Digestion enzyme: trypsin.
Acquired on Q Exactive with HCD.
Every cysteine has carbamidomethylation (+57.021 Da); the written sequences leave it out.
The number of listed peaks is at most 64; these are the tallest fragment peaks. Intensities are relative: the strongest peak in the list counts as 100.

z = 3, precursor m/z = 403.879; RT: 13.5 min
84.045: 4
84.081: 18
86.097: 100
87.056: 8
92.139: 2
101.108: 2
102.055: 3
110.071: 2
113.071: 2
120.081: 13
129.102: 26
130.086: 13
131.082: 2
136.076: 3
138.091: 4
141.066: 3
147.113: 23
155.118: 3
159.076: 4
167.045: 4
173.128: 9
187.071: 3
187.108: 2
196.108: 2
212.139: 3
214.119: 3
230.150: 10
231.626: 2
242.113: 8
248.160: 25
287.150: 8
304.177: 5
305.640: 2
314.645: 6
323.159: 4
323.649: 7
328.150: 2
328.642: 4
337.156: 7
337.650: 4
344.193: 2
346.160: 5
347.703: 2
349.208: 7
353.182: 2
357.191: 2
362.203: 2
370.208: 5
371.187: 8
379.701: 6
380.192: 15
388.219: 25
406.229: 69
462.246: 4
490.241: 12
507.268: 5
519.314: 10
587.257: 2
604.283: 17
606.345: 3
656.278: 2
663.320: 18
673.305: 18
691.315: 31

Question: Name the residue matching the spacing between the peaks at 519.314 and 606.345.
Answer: The gap amounts to 87.031; the matching residue is serine (S) at residue mass 87.032.

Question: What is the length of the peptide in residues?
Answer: Peptide length = 11 residues.

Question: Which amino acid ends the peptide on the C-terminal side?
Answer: K, lysine.

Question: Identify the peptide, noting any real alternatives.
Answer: FRGENSIGTTK
Certainty: 99%
Next best: none

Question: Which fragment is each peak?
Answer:
Imm-L/I: 86.097
y4: 406.229
b6: 691.315
y1-H2O: 129.102
y2: 248.160
y4-H2O: 388.219
y1: 147.113
Imm-K-NH3: 84.081
b6-H2O: 673.305
a6: 663.320
b5: 604.283
Imm-F: 120.081
y1-NH3: 130.086
b4: 490.241
y5: 519.314
y2-H2O: 230.150
b2-NH3: 287.150
Imm-N: 87.056
b6-H2O++: 337.156
y3: 349.208
b6++: 346.160
b2: 304.177
Imm-E-H2O: 84.045
int GT: 159.076
a4: 462.246
b6-NH3++: 337.650
int GT-H2O: 141.066
y6: 606.345
int GE: 187.071
Imm-E: 102.055
int GT-CO: 131.082
Imm-K: 101.108
b5-NH3: 587.257

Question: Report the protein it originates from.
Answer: Adenylosuccinate synthetase (purA, A3DK09, Acetivibrio thermocellus), residues 119 to 129.

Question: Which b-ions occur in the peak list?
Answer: b2, b4, b5 and b6.